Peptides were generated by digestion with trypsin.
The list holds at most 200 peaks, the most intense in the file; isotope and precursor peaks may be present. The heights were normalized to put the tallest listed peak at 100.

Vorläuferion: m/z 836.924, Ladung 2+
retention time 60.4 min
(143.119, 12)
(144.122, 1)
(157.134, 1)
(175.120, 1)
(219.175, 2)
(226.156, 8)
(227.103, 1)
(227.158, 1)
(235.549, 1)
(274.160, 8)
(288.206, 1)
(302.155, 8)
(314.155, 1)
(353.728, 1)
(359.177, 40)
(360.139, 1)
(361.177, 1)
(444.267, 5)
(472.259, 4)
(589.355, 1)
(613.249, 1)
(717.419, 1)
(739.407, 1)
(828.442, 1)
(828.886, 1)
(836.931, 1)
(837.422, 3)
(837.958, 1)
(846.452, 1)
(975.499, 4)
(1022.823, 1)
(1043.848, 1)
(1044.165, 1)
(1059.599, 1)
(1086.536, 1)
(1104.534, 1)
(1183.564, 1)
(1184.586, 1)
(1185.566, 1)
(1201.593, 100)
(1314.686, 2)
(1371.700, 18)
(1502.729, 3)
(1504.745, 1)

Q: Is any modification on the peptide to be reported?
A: Yes. Reportable: carbamidomethylation on the N-terminus.

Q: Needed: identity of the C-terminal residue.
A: R, that is, arginine.

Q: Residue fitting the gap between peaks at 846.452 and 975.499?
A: Between the peaks lies a gap of 129.047, matching glutamate (E), for which the residue mass is 129.043.

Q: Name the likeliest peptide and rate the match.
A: (cam)-IMGIPEEEQMGLLR
Confidence: probable
Other possibilities: -

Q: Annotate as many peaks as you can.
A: 175.120 -> y1; 288.206 -> y2; 589.355 -> y5; 717.419 -> y6; 846.452 -> y7; 975.499 -> y8; 1104.534 -> y9; 1201.593 -> y10; 1314.686 -> y11; 1371.700 -> y12; 1502.729 -> y13; 302.155 -> b2; 359.177 -> b3; 472.259 -> b4; 828.442 -> y7-18; 1086.536 -> y9-18; 1183.564 -> y10-18; 1184.586 -> y10-17; 143.119 -> a1; 274.160 -> a2; 444.267 -> a4; 836.931 -> p^2+; 227.103 -> internal-PE; 613.249 -> internal-PEEEQ; 144.122 -> a1 13C

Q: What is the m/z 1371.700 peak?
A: The annotation at m/z 1371.700 is y12, which stands for the last 12 residues (GIPEEEQMGLLR), charge 1+.